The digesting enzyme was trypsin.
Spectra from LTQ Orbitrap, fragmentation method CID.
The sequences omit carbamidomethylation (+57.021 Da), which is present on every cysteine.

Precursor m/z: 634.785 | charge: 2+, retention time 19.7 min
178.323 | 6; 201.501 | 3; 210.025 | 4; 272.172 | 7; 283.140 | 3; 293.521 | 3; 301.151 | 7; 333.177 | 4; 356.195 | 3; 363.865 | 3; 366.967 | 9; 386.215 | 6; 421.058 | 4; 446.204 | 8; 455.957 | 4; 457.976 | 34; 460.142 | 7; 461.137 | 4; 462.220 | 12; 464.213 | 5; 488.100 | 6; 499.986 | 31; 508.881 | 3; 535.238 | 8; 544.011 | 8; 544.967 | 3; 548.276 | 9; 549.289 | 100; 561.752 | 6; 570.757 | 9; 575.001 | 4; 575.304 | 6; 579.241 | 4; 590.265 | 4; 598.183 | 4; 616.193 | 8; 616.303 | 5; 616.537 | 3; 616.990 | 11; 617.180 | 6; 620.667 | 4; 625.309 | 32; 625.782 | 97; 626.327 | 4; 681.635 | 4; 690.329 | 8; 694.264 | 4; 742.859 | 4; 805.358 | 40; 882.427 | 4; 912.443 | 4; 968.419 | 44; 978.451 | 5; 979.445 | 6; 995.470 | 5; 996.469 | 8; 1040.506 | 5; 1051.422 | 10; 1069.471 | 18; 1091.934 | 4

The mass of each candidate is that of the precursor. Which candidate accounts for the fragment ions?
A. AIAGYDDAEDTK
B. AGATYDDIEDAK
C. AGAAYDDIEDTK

Select B (AGATYDDIEDAK).

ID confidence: high, 99%
Peak identities: {"283.140": "b(4)-18", "301.151": "b(4)", "333.177": "y(3)", "446.204": "b(5)-18", "462.220": "y(4)", "464.213": "b(5)", "535.238": "y(9)^2", "561.752": "y(10)-18^2", "570.757": "y(10)^2", "575.304": "y(5)", "579.241": "b(6)", "590.265": "y(11)-18^2", "625.782": "prec-18^2", "690.329": "y(6)", "694.264": "b(7)", "805.358": "y(7)", "968.419": "y(8)", "1051.422": "b(10)", "1069.471": "y(9)"}